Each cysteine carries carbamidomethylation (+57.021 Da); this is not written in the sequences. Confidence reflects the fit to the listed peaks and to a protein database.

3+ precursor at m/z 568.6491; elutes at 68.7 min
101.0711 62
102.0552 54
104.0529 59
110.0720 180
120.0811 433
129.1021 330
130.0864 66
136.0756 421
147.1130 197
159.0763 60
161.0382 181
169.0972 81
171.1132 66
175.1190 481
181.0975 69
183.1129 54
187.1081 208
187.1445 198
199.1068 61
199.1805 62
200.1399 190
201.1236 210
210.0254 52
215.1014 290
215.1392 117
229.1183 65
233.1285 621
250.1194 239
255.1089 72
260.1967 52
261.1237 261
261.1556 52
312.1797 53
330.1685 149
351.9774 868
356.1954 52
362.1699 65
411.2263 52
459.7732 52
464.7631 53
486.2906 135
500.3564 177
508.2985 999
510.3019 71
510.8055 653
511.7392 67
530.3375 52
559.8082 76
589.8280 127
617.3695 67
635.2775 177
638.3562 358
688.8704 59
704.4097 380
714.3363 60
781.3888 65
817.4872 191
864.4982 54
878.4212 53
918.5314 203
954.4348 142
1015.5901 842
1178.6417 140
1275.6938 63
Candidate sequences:
  VDLTPYPTISSINKR (99%)
Calculated mass: 1702.9254 Da
Explained intensity: 56%
Backbone bonds with an ion: 11 of 14
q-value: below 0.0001
From protein: Maleylacetoacetate isomerase (GSTZ1, O43708)
Protein positions: 178-192
Observed mass: 1702.925 Da
Peak identities: 136.0756 [imm. Y]; 171.1132 [int TP-CO]; 175.1190 [y1]; 181.0975 [int TP-H2O]; 183.1129 [int IS-H2O]; 187.1081 [a2]; 187.1445 [int LT-CO]; 199.1068 [int TP]; 201.1236 [int IS]; 215.1014 [b2]; 215.1392 [int LT]; 229.1183 [int DL]; 233.1285 [int PY-CO]; 261.1237 [int PY]; 362.1699 [int TPY]; 411.2263 [b4-H2O]; 459.7732 [y8++]; 508.2985 [y9++]; 530.3375 [y4]; 589.8280 [y10++]; 617.3695 [y5]; 638.3562 [y11++]; 688.8704 [y12++]; 704.4097 [y6]; 817.4872 [y7]; 918.5314 [y8]; 1015.5901 [y9]; 1178.6417 [y10]; 1275.6938 [y11]

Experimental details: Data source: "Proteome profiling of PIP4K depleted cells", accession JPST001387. Sample source (organism): Homo sapiens. Protein digestion was performed with trypsin. Data acquired on Q Exactive.